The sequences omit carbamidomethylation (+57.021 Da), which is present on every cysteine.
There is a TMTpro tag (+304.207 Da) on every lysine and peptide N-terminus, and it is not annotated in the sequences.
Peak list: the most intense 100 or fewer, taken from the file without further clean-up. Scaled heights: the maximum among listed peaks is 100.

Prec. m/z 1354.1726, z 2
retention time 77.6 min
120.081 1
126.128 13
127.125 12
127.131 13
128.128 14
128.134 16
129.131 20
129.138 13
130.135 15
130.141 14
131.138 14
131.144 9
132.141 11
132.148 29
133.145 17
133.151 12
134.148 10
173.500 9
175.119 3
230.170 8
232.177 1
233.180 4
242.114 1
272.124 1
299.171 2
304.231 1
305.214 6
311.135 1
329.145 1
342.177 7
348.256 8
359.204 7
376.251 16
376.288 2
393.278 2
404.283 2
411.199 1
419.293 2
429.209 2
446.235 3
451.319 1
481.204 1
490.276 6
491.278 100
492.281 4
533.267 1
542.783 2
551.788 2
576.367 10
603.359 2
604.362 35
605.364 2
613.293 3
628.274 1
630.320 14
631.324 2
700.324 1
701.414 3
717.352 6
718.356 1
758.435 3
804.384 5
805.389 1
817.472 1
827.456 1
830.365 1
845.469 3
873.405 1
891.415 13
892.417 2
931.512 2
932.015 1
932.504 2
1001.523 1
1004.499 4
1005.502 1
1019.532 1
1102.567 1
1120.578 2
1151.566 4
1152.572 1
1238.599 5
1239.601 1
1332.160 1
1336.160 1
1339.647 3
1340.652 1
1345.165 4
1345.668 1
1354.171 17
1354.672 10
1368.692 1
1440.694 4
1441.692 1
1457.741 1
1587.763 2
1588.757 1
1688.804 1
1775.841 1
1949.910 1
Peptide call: ADLPGSSSTFTTSFISSSPSSPSR
Posterior probability: 99%
Mods: only the fixed ones | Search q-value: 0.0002 | Source protein: Sorbin and SH3 domain-containing protein 2 (Sorbs2, O35413) | Residues: 377-400 | Neutral mass: 2706.331 Da
Identified fragments:
120.081: immonium F
126.128: tag reporter
127.125: tag reporter
127.131: tag reporter
128.128: tag reporter
128.134: tag reporter
129.131: tag reporter
129.138: tag reporter
130.135: tag reporter
130.141: tag reporter
131.138: tag reporter
131.144: tag reporter
132.141: tag reporter
132.148: tag reporter
133.145: tag reporter
133.151: tag reporter
134.148: tag reporter
175.119: y1
242.114: int. PGS
272.124: int. SSP
305.214: cleaved tag
329.145: int. PGSS
342.177: y3-NH3
348.256: a1
359.204: y3
376.251: b1
429.209: y4-NH3
446.235: y4
491.278: b2
492.281: b2 isotope
533.267: y5
576.367: a3
604.362: b3
605.364: b3 isotope
613.293: y6-NH3
630.320: y6
631.324: y6 isotope
700.324: y7-NH3
701.414: b4
717.352: y7
718.356: y7 isotope
758.435: b5
804.384: y8
805.389: y8 isotope
817.472: a6
827.456: b6-H2O
845.469: b6
873.405: y9-H2O
891.415: y9
892.417: y9 isotope
932.504: b7
1001.523: b8-H2O
1004.499: y10
1005.502: y10 isotope
1019.532: b8
1102.567: b9-H2O
1120.578: b9
1151.566: y11
1152.572: y11 isotope
1238.599: y12
1239.601: y12 isotope
1339.647: y13
1340.652: y13 isotope
1345.165: p-H2O^2
1345.668: p-H2O^2 isotope
1354.171: p^2
1354.672: p^2 isotope
1368.692: b11
1440.694: y14
1441.692: y14 isotope
1587.763: y15
1588.757: y15 isotope
1688.804: y16
1775.841: y17
1949.910: y19

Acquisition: Species sampled: Rattus norvegicus. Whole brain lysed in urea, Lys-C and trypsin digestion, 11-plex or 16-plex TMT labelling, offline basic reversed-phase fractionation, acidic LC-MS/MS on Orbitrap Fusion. Proteolysis: trypsin. Instrument: Orbitrap Fusion, HCD.